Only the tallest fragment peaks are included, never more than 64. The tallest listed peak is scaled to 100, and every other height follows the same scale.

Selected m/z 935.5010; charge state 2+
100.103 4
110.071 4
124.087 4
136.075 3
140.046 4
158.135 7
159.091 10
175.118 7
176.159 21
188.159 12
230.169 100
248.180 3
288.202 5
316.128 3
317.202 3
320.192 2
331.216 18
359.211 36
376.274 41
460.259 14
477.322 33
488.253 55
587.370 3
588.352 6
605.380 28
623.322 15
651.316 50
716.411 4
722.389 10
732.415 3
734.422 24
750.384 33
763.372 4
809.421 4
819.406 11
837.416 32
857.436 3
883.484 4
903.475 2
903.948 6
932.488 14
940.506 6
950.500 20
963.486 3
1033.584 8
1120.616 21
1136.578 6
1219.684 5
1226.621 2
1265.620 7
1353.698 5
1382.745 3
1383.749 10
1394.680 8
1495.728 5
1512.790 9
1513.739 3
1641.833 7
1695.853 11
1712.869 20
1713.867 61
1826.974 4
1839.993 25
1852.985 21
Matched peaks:
intact tag	230.169
b2	488.253
b3	651.316
y1	376.274
b1	359.211
b4	750.384
y2	477.322
b5	837.416
y3	605.380
y4	734.422
y7	1120.616
b6	950.500
a1	331.216
a3	623.322
a2	460.259
b6-H2O	932.488
b5-H2O	819.406
a4	722.389
imm. W	159.091
y6	1033.584
b8	1265.620
b7	1136.578
y3-NH3	588.352
y8	1219.684
a5	809.421
y4-H2O	716.411
imm. Y	136.075
y9	1382.745
y3-H2O	587.370
WE internal	316.128
y5-NH3	903.475
ID: [TMT6plex]-EEYVSLWEQTK[TMT6plex]
Estimated probability: 0.99
Other contenders: none close
Calculated mass: 1868.9926 Da; Matched intensity: 68%; Bonds covered: 10 of 10; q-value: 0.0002; From protein: Uncharacterized protein (NEMVEDRAFT_v1g197356, A7RHW6); Residues: 37-47; Order not shown by the fragments: none

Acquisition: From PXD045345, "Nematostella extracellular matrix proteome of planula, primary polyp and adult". The sample was sourced from Nematostella vectensis. Sample conditions: material: decellularized mesoglea (extracellular matrix). The proteins underwent trypsin digestion. What were the spectra measured on? Q Exactive.